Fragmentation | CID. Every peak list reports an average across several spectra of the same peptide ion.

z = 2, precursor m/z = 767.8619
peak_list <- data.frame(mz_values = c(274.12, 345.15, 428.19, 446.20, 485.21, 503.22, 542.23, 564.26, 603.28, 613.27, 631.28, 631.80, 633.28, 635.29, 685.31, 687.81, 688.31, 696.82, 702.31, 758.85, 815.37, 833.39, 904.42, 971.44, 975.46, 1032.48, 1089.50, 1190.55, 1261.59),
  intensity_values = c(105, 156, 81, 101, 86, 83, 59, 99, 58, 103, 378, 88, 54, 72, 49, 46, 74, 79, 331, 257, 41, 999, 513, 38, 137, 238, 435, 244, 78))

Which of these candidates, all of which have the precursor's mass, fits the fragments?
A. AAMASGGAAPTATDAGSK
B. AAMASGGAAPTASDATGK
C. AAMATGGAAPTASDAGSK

Answer: C
Counting the matched b and y ions gives 7 for A, 7 for B and 17 for C.

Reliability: 99%
Peak assignments:
b3: 274.12
b4: 345.15
b5-H2O: 428.19
b5: 446.20
b6-H2O: 485.21
b6: 503.22
b7-H2O: 542.23
y6: 564.26
a8: 603.28
b8-H2O: 613.27
b8: 631.28
y7: 635.29
y16-H2O^2: 687.81
y16-H2O^2 iso1: 688.31
y16^2: 696.82
b9: 702.31
precursor-H2O^2: 758.85
y9-H2O: 815.37
y9: 833.39
y10: 904.42
b12: 971.44
y11: 975.46
y12: 1032.48
y13: 1089.50
y14: 1190.55
y15: 1261.59